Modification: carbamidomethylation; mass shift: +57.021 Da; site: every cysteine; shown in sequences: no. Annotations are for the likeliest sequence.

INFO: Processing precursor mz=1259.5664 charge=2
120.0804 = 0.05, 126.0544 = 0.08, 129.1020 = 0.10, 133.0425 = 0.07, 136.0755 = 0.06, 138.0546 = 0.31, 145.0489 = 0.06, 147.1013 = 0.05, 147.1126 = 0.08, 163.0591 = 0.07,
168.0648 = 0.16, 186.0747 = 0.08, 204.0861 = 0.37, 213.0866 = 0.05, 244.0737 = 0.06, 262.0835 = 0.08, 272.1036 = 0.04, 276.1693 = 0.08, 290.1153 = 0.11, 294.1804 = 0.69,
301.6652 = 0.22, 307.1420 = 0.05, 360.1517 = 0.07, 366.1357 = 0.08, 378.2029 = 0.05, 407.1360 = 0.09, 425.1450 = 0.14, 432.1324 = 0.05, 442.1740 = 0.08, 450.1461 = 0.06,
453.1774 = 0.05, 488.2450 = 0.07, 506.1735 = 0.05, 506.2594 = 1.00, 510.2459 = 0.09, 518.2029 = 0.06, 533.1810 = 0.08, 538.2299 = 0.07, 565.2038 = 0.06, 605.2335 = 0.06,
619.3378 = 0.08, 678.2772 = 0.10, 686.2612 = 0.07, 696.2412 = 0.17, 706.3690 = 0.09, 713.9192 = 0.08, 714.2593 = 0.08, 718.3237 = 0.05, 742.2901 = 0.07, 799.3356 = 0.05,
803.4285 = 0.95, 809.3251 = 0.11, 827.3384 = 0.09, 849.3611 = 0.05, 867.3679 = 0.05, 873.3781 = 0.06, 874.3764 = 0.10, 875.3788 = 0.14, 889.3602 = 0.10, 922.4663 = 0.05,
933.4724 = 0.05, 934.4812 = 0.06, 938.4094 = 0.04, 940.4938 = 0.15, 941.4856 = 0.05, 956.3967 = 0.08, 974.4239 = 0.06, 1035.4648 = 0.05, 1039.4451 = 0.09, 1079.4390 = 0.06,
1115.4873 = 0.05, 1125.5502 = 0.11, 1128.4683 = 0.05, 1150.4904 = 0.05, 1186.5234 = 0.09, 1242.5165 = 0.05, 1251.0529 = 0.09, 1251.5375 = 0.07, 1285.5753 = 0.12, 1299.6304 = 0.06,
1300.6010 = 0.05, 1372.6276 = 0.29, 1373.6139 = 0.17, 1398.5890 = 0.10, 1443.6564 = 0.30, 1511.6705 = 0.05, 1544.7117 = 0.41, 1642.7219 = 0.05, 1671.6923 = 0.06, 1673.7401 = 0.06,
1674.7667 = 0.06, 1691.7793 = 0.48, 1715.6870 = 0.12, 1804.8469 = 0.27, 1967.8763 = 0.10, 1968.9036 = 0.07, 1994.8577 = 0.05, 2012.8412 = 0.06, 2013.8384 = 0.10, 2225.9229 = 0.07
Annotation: 147.11 (y1); 294.18 (y2); 506.26 (y4); 619.34 (y5); 706.37 (y6); 803.43 (y7); 940.49 (y8); 1125.55 (y10); 1285.58 (y11); 1372.63 (y12); 1443.66 (y13); 1544.71 (y14); 1691.78 (y15); 1804.85 (y16); 290.12 (b3); 450.15 (b4); 714.26 (b6); 827.34 (b7); 974.42 (b8); 1715.69 (b15); 2012.84 (b18); 1186.52 (b21++); 129.10 (y1-H2O); 276.17 (y2-H2O); 488.25 (y4-H2O); 922.47 (y8-H2O); 1674.77 (y15-NH3); 272.10 (b3-H2O); 432.13 (b4-H2O); 533.18 (b5-H2O); 696.24 (b6-H2O); 809.33 (b7-H2O); 956.40 (b8-H2O); 1128.47 (b10-H2O); 849.36 (b15-H2O++); 1994.86 (b18-H2O); 686.26 (a6); 1251.05 (precursor-NH3++); 213.09 (internal PD); 244.07 (internal TC-H2O); 262.08 (internal TC); 360.15 (internal PDF); 378.20 (internal TYL); 407.14 (internal CTY-H2O); 425.15 (internal CTY); 538.23 (internal CTYL); 120.08 (immonium F); 133.04 (immonium C(cam)); 136.08 (immonium Y); 2013.84 (b18 isotope)
Proposed peptide: MGTCTYLFTASCGQHPSLPDFK (prob. 99%)
Modifications: only the fixed ones | Error: +2.2 ppm | Share of listed intensity explained: 65% | Protein's organism: Mus musculus | Measured neutral mass: 2517.118 Da | Peptide ends: one end was not made by the enzyme | Residues the ladder does not order: M1-T3, T5-Y6, G13-Q14, P19-D20

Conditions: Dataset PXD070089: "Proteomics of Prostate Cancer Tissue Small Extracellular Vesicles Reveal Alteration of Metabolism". The sample was taken from Mus musculus. The sample: material: prostate tissue small extracellular vesicles; extract: ultracentrifugation with iodixanol density cushion. Enzymatic digestion was performed using trypsin. The spectra come from Q Exactive HF, and fragmentation was by HCD.